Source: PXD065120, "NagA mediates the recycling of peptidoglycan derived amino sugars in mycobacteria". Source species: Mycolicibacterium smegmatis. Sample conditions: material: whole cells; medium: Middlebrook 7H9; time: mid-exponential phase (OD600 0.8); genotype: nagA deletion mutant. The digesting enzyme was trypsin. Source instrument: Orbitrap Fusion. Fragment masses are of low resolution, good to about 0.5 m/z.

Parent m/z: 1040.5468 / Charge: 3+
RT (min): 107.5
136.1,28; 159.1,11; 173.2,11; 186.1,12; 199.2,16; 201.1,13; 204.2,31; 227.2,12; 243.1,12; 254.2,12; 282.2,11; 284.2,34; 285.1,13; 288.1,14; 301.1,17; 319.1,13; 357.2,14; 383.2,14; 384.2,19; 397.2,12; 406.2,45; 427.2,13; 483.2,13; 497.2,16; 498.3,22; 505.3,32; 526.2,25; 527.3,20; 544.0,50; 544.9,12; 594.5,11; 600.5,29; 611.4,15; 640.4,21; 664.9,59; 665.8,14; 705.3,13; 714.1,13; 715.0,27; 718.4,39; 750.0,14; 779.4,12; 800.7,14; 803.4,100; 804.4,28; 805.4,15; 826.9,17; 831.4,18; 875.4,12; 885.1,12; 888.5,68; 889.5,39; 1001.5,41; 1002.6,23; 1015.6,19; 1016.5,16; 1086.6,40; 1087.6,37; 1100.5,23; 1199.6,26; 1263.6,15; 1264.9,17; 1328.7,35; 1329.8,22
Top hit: RLQELYPDAIEVATADAYVLGLNVVSDGK
Certainty: 99%
Modifications: none
Chemical formula: C139H223N35O46
Monoisotopic mass: 3118.6186 Da
Precursor mass error: -0.0 ppm
Explained intensity: 63%
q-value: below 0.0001
Order taken from the database: R1-L5, P7-D8, V12-A13, A15-A17, N23-V24, G28-K29
Annotated peaks:
* 136.1 = immonium Y
* 186.1 = y2-H2O
* 204.2 = y2
* 301.1 = y3-H2O
* 319.1 = y3
* 406.2 = y4
* 505.3 = y5
* 544.0 = b9++
* 600.5 = b10++
* 640.4 = b5
* 664.9 = b11++
* 718.4 = y7
* 750.0 = b13++
* 800.7 = b14++
* 803.4 = b6
* 804.4 = b6 isotope
* 826.9 = b15-H2O++
* 831.4 = y8
* 888.5 = y9
* 889.5 = y9 isotope
* 1001.5 = y10
* 1002.6 = y10 isotope
* 1015.6 = b8
* 1016.5 = b8 isotope
* 1086.6 = b9
* 1100.5 = y11
* 1199.6 = b10
* 1263.6 = y12
* 1328.7 = b11
* 1329.8 = b11 isotope